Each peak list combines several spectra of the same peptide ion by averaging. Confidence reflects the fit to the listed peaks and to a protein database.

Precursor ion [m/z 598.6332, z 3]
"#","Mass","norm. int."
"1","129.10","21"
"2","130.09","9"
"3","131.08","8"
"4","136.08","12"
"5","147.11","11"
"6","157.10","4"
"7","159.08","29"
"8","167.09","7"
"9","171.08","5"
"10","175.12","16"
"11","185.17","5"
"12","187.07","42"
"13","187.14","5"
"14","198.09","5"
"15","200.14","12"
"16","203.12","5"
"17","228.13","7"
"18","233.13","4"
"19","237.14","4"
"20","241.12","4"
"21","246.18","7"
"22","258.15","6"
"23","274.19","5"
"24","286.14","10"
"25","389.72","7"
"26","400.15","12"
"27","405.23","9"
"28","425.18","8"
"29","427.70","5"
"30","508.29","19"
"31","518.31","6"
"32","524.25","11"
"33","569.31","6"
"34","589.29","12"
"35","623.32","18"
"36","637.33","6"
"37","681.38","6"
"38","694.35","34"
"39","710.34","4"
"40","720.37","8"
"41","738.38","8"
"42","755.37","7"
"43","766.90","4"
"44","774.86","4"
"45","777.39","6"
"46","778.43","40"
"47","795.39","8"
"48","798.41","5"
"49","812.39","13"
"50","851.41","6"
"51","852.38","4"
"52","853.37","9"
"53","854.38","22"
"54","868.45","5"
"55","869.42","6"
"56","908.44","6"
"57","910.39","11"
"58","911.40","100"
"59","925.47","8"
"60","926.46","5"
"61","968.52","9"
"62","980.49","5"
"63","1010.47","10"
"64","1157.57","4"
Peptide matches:
1. SAEHVLTMLNEH(cam)EVK, 85%
2. SAEHVLTMLNEHE(cam)VK, 10%
Modifications: carbamidomethylation on H12 | Elemental formula: C76H124N22O26S | Bonds covered: 11 of 14 | Source protein: Glutamine synthetase (glnA, P0A9C5) | Location: 2-16 | Species: Escherichia coli | Residues whose order the peaks leave open: S1-A2, E3-H4, N10-E11
Labelled peaks under the best match: 147.11 y1+, 246.18 y2+, 569.31 y4+, 812.39 y6+, 925.47 y7+, 1157.57 y9+, 159.08 b2+, 425.18 b4+, 524.25 b5+, 637.33 b6+, 738.38 b7+, 869.42 b8+, 710.34 b12++, 774.86 b13++, 129.10 y1-H2O+, 130.09 y1-NH3+, 720.37 b7-H2O+, 851.41 b8-H2O+, 131.08 a2+

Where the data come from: The biological source of the sample is Escherichia coli. Fragmentation technique: HCD.